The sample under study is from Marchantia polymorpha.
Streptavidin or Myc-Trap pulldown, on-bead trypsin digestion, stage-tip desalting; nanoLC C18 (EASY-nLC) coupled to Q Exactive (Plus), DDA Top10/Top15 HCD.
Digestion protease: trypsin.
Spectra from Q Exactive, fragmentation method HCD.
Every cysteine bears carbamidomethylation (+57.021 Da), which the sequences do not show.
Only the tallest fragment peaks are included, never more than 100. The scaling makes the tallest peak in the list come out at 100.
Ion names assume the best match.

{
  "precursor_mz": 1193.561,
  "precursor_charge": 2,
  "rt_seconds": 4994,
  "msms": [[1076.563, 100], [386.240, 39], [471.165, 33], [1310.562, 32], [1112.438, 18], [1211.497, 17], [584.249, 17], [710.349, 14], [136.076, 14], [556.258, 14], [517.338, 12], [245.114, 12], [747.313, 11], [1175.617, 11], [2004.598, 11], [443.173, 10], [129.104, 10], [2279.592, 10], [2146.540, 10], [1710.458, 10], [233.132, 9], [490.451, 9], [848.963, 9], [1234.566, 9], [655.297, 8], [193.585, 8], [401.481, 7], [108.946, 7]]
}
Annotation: {"y5": 517.338, "y10": 1076.563, "y11 +V": 1175.617, "b4": 471.165, "b5 +I": 584.249, "b6 +Y": 747.313, "b9 +SDY": 1112.438, "b10 +V": 1211.497, "b11 +V": 1310.562, "y1-H2O": 129.104, "a4": 443.173, "a5": 556.258, "immonium Y": 136.076}
Candidate: MDSHIYSDYVVPPSYDSLLGK (0.90)
Mods: none; Bond coverage: 7 of 20; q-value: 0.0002; Taxon: Marchantia polymorpha; Measured neutral mass: 2385.107 Da